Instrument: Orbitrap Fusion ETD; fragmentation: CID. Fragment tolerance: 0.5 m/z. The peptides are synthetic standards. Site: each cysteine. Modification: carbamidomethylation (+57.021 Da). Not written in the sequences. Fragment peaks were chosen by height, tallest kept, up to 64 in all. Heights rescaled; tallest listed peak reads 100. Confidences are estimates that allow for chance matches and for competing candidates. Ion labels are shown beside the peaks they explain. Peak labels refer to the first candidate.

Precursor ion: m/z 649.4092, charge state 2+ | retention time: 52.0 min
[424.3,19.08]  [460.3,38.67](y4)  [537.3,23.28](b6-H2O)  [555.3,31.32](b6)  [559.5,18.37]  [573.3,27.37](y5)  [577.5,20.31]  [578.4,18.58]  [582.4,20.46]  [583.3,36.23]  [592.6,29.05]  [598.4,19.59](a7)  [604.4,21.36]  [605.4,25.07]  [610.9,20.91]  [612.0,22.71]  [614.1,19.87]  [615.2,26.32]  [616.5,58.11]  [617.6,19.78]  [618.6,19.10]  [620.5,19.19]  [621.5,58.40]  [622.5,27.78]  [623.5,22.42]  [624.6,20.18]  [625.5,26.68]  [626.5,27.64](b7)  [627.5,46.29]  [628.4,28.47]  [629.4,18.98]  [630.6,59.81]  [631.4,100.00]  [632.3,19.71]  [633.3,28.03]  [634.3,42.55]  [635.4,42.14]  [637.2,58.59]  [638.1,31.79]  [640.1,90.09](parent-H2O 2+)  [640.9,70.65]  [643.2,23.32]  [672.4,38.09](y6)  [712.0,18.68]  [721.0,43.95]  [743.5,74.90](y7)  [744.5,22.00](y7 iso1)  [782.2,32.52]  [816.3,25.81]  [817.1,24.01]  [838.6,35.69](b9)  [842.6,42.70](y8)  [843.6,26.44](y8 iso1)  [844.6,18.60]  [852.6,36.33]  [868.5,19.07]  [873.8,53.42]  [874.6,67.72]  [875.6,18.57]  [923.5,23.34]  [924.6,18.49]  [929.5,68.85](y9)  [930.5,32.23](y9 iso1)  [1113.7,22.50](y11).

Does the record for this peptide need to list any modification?
No reportable modification.

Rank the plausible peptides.
LAALSVAVIELAK, probability 99%